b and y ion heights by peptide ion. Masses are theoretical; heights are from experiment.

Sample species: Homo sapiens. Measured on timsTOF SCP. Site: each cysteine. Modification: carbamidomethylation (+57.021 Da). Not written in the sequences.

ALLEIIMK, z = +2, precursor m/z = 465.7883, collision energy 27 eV
298.213	100 b3
391.237	81 y3
504.321	85 y4
633.364	89 y5
746.448	75 y6
859.532	37 y7

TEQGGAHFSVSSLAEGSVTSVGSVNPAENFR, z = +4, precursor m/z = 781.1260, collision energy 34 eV
367.185	73 y6++
424.206	100 y7++
436.230	75 y3
565.273	44 y4
686.828	83 b14++
733.363	48 y6
751.350	69 b15++
823.376	6 b17++
847.406	43 y7
875.424	29 y17++
910.942	77 y18++
946.474	24 y8
1014.464	26 b10
1033.506	40 y9
1088.511	28 b23++
1090.528	27 y10

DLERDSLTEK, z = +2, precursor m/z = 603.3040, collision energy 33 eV
276.155	39 y2
377.203	35 y3
490.287	30 y4
577.319	41 y5
629.289	49 b5
692.346	50 y6
716.321	46 b6
829.405	68 b7
848.447	43 y7
930.453	34 b8
977.490	100 y8
1059.495	41 b9

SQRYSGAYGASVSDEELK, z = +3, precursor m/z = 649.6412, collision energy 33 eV
372.199	36 b3
375.680	37 b7++
389.239	20 y3
453.724	37 y8++
457.212	38 b8++
485.723	48 b9++
518.282	21 y4
521.241	35 b10++
535.262	37 b4
564.757	43 b11++
599.285	42 y11++
622.294	21 b5
633.309	18 y5
679.316	34 b6
720.341	100 y6
750.353	59 b7
819.409	41 y7
906.441	34 y8
913.416	37 b8
970.438	59 b9
977.479	20 y9
1034.500	16 y10
1041.475	29 b10
1128.507	11 b11
1197.563	8 y11

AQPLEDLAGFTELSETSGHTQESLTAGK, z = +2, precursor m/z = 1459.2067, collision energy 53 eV
376.219	100 y4
576.335	57 y6
705.378	49 y7
767.393	73 b7
833.436	83 y8
1042.520	66 b10

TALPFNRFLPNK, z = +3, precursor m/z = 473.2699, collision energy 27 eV
358.208	100 y3
566.817	87 y9++
623.359	58 y10++
636.348	27 b11++
888.505	50 y7
1035.573	27 y8

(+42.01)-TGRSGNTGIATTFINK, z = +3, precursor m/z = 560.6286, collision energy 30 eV
261.156	70 y2
261.158	67 y4++
374.240	84 y3
653.823	100 b13++
710.365	75 b14++
767.386	66 b15++
957.475	76 b10
1058.522	83 b11

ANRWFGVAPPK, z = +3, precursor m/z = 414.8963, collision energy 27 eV
244.166	69 y2
341.218	92 y3
342.188	100 b3
412.255	67 y4
500.262	72 b9++
528.268	83 b4
568.345	60 y6
586.322	72 y10++
732.358	62 b6

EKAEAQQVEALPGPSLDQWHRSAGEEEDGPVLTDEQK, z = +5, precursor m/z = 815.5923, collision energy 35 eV
367.190	93 y6++
393.193	88 b7++
442.727	67 b8++
458.225	67 b4
465.251	8 y8++
493.761	72 y9++
507.249	78 b9++
519.241	100 y4
529.262	56 b5
542.767	72 b10++
620.289	81 y5
657.320	51 b6
733.373	96 y6
785.379	25 b7
824.931	8 b16++
832.441	65 y7
946.473	33 b18++
986.515	33 y9
1084.527	30 b10
1197.611	39 b11
1390.642	8 y25++